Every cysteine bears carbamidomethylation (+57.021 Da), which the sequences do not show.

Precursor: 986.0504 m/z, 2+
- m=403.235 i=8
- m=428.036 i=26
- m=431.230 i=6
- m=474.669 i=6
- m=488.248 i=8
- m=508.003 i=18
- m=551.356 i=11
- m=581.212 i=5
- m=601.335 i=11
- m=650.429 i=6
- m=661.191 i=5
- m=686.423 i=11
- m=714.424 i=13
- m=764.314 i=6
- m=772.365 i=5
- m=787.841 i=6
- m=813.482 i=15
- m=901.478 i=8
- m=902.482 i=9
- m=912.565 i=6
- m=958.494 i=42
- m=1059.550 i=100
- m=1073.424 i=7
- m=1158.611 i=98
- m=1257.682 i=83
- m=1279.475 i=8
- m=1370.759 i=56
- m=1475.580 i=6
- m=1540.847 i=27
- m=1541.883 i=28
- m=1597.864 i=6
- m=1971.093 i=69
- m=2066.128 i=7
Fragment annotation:
901.478  y9
958.494  y10 +G
1059.550  y11 +T
1158.611  y12 +V
1257.682  y13 +V
1370.759  y14 +L
1540.847  y16 +GL
431.230  b4
488.248  b5 +G
601.335  b6 +L
714.424  b7 +L
813.482  b8 +V
912.565  b9 +V
403.235  a4
686.423  a7
1971.093  p
551.356  int PGIGLL
902.482  y9+i
Shortlist:
1. YPGIGLLVVTGGEAVVEAAR: probable
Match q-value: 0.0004
Measured neutral mass: 1970.086 Da
Residues whose order the peaks leave open: Y1-I4, G12-R20

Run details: The protease used was trypsin.